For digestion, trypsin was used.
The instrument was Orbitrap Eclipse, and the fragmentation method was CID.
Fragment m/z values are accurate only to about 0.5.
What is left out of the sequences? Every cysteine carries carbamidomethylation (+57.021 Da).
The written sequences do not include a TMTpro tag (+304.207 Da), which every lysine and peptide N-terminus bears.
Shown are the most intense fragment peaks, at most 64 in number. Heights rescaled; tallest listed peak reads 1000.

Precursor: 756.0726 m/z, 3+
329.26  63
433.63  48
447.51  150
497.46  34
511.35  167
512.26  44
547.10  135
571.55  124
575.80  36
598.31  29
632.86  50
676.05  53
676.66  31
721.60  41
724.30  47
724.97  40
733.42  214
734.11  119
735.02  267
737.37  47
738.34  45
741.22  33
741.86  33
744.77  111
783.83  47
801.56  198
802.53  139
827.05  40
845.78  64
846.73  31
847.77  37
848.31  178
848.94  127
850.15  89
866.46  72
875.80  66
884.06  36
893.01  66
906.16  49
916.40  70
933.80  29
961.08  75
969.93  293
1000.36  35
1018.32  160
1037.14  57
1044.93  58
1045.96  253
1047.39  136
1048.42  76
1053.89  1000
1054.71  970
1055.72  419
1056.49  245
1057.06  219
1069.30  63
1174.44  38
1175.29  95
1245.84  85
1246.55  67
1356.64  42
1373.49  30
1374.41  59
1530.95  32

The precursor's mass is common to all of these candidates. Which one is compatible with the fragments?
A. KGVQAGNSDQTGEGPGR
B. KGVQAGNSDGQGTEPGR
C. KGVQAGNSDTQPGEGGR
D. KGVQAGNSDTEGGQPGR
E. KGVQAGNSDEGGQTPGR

(D)
How many b and y ions does each candidate match? 17 for A, 17 for B, 16 for C, 19 for D and 16 for E.

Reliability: 99%
Fragment matches:
y3 329.26
y6 571.55
y8 801.56
y13 1245.84
b3 2+ 447.51
b4 2+ 511.35
b5 2+ 547.10
b6 2+ 575.80
b8 2+ 676.05
b9 2+ 733.42
b11 2+ 848.94
b14 2+ 969.93
b15 2+ 1018.32
y5-NH3 497.46
b3-H2O 875.80